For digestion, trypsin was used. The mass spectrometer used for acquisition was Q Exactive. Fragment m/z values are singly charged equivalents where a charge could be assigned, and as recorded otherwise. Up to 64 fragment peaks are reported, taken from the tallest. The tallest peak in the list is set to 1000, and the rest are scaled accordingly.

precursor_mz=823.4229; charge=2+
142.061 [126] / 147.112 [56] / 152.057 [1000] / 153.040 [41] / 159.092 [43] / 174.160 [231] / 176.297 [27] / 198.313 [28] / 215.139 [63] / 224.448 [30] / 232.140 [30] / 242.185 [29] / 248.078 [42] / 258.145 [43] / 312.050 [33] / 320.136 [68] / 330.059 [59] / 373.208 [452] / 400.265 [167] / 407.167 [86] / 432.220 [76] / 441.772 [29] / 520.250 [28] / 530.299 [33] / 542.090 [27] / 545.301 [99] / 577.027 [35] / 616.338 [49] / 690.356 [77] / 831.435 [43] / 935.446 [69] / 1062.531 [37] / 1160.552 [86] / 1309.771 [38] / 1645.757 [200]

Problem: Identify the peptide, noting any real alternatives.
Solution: [Gln->pyro-Glu]-QAHSLGLMNPQIPEK [0.99]

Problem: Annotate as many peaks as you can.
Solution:
147.112	y1
373.208	y3
320.136	b3
407.167	b4
520.250	b5
690.356	b7
935.446	b9
1160.552	b11
258.145	y2-H2O

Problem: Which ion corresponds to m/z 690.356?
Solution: m/z 690.356, ion b7, the first 7 residues (QAHSLGL), charge 1+.